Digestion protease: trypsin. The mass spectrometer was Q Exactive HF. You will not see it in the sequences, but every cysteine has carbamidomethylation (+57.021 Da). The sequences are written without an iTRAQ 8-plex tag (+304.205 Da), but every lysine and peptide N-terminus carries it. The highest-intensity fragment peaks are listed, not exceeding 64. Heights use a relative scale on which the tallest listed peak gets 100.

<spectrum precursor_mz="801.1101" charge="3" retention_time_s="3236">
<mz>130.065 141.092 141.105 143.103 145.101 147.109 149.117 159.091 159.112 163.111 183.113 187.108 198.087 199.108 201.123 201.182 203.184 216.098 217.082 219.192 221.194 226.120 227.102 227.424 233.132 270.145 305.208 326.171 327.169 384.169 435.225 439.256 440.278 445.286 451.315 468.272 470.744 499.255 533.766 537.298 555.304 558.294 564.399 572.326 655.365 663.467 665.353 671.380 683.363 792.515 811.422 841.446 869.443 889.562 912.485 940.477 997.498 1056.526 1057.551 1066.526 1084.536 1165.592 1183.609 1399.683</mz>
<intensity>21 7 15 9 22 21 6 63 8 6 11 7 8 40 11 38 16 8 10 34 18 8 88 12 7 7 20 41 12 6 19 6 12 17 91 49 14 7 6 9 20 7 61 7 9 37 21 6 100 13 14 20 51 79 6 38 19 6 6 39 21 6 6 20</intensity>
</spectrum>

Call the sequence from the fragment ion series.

Charge 3+ and m/z 801.1101 put the neutral mass of the precursor at 2400.308 Da.

With water plus a proton (19.018) as the starting point, the y ladder from the C-terminus reads:
y1 451.315: +432.297 = K(+304.21)
y2 564.399: +113.084 = L/I
y3 663.467: +99.068 = V
y4 792.515: +129.048 = E
y5 889.562: +97.047 = P
Spacing between the final y ion and MH+: 1511.75 = a gap, left open

From a start of one proton (1.007), the b ions read from the N-terminal end:
b1 468.272: +467.265 = Y with the terminal +304.21
b2 555.304: +87.032 = S
b3 683.363: +128.059 = Q
b4 869.443: +186.080 = W
b5 940.477: +71.034 = A
b6 997.498: +57.021 = G
b7 1084.536: +87.038 = S
b8 1183.609: +99.073 = V
b10 1399.683: +216.074 = a gap that may be D + T, or E + S (this step gives no order)

From b 1399.683, y 889.562 and the neutral mass: 113.08 = L/I

So far the sequence reads YSQWAGSV{216.074}LPEVLK, with masses in place of the unread parts. L is written for L/I.

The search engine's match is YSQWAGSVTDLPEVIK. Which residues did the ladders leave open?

216.074 = TD (calculated 216.075)
Total: 2400.315 Da calculated, 2400.308 Da from the precursor.

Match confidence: 99%
Labelled peaks: {"y1": 451.315, "y2": 564.399, "y3": 663.467, "y4": 792.515, "y5": 889.562, "y5 2+": 445.286, "b1": 468.272, "b2": 555.304, "b3": 683.363, "b4": 869.443, "b5": 940.477, "b6": 997.498, "b7": 1084.536, "b8": 1183.609, "b10": 1399.683, "b2-H2O": 537.298, "b3-H2O": 665.353, "b7-H2O": 1066.526, "b8-H2O": 1165.592, "a1": 440.278, "a3": 655.365, "a4": 841.446, "a5": 912.485, "int. SV-CO": 159.112, "int. VT-H2O": 183.113, "int. SV": 187.108, "int. SQ-H2O": 198.087, "int. PE-CO": 199.108, "int. VT": 201.123, "int. SQ": 216.098, "int. TD": 217.082, "int. PE": 227.102, "int. DLP": 326.171, "imm W": 159.091, "intact tag": 305.208}